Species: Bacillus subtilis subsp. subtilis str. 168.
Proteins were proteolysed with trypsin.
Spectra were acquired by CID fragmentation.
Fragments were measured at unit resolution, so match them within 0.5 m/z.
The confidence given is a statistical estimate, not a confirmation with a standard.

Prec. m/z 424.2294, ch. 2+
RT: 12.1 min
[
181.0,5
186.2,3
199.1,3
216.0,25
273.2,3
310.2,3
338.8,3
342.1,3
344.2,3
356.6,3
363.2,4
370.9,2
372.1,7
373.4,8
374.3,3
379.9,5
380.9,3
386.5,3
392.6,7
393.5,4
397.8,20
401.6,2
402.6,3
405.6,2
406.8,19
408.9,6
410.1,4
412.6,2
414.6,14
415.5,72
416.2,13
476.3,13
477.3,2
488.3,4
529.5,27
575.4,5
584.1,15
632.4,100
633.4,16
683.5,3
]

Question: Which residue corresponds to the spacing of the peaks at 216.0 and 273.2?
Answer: The gap amounts to 57.2; the matching residue is glycine (G) at residue mass 57.0.

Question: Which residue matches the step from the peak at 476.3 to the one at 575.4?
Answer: It works out to 99.1, which fits valine (V) (residue mass 99.1).

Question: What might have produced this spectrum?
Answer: SQGVLTDK
ID confidence: 0.99
Next best: none close

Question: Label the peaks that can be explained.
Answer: {"y6": 632.4, "precursor-H2O++": 415.5, "b2": 216.0, "y6 M+1": 633.4, "y4": 476.3, "b4": 372.1, "y5": 575.4, "y3": 363.2, "a4": 344.2, "b2-NH3": 199.1, "b3": 273.2, "y4 M+1": 477.3}

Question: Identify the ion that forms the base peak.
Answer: m/z 632.4 is y6: the last 6 residues (GVLTDK), charge 1+.

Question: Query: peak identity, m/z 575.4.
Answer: The peak at m/z 575.4 is y5: the last 5 residues (VLTDK), charge 1+.

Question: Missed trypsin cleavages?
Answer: It has none.